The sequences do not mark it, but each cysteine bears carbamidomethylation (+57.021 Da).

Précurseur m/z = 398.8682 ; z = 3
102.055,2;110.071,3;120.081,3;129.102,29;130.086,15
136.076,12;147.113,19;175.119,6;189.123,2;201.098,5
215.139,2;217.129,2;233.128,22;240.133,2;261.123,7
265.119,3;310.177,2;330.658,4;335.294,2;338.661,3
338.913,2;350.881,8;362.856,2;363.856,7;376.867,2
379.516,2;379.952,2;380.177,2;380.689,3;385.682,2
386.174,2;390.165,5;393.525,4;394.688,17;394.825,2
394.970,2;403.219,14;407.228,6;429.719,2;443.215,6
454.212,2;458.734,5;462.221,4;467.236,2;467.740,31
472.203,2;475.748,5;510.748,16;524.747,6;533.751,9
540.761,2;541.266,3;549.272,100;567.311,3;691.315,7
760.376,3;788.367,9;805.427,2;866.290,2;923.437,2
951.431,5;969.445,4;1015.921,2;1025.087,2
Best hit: PYENRQPYK
Confidence: firm
Elemental formula: C54H79N15O16
Precursor error: -0.1 ppm
Matched intensity: 70%
Bond coverage: 7 of 8
Measured neutral mass: 1193.583 Da
Order taken from the database: N4-R5
Fragment assignments:
- y1, 147.113
- y2, 310.177
- y3, 407.228
- y6, 805.427
- y6 2+, 403.219
- y7 2+, 467.740
- y8 2+, 549.272
- b2, 261.123
- b3, 390.165
- b5 2+, 330.658
- b6, 788.367
- b6 2+, 394.688
- b7 2+, 443.215
- b8 2+, 524.747
- y1-H2O, 129.102
- y1-NH3, 130.086
- y7-H2O 2+, 458.734
- y8-NH3 2+, 540.761
- b6-H2O 2+, 385.682
- b6-NH3 2+, 386.174
- a2, 233.128
- a6, 760.376
- Imm-E, 102.055
- Imm-Y, 136.076
- y8-NH3 2+ isotope, 541.266

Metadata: Conditions of this sample: run type: standard. MS2 fragmentation method: HCD. Source: synthetic peptides.